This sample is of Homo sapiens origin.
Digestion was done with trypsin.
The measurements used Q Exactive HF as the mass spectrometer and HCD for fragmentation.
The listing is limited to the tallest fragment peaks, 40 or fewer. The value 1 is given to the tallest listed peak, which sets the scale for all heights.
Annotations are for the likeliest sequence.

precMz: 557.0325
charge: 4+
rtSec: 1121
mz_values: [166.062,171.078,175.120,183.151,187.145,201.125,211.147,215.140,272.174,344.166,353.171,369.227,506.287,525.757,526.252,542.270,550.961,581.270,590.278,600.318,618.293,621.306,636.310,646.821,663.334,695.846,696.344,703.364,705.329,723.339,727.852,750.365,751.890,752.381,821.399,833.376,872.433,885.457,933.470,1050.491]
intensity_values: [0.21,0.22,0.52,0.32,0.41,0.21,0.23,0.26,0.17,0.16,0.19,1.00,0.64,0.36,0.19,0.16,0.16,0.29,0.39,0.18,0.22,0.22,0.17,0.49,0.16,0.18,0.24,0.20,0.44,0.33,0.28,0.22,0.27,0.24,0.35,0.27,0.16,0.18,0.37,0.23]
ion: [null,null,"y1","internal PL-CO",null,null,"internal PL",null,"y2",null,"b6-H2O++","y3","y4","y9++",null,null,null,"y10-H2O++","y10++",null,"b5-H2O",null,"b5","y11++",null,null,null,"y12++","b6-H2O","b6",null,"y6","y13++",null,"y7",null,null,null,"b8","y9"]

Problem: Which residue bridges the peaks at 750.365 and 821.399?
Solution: The distance between the peaks is 71.034, which fits the residue mass of alanine (A), 71.037.

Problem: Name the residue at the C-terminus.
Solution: Arginine (R).

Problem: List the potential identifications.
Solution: KDYQTSPLLETQAEDHPPR
Estimated probability: 0.99
Alternative assignments: n/a

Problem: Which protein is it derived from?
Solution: Scinderin (SCIN, Q9Y6U3), residues 597 to 615.